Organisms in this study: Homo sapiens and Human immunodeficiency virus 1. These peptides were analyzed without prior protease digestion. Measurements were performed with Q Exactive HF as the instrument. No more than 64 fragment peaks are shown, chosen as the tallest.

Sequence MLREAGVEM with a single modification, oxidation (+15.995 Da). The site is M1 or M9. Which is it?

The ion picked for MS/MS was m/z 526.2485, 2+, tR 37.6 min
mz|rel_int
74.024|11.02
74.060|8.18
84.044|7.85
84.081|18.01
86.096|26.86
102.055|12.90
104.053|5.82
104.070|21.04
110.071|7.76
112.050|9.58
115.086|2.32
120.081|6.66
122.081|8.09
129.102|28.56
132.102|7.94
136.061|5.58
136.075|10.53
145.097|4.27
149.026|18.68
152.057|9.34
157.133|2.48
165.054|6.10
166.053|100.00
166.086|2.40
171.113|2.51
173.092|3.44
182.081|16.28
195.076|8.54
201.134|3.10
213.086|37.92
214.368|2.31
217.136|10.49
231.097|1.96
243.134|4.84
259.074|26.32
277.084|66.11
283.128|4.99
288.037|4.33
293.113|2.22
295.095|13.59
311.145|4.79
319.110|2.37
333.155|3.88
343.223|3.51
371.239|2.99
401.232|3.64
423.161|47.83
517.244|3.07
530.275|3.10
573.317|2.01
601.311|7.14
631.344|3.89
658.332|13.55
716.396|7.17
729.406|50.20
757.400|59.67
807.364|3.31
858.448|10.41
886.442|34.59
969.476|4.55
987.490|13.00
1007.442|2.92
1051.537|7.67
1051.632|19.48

Localized to M9: MLREAGVEM(+15.99). It is M9, and not M1, that fits y1 at 166.053, y2 at 295.095 and b7 at 757.400.

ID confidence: confident
Assigned peaks: y1 +M(+15.99) = 166.053 | y2 +E = 295.095 | y7 = 807.364 | b3 +MLR = 401.232 | b4 +E = 530.275 | b5 +A = 601.311 | b6 +G = 658.332 | b7 +V = 757.400 | b8 +E = 886.442 | y2-CH4SO = 231.097 | y2-H2O = 277.084 | a2 = 217.136 | a5 = 573.317 | a7 = 729.406 | a8 = 858.448 | p-H2O^2+ = 517.244 | imm E-H2O = 84.044 | imm L/I = 86.096 | imm E = 102.055 | imm M = 104.053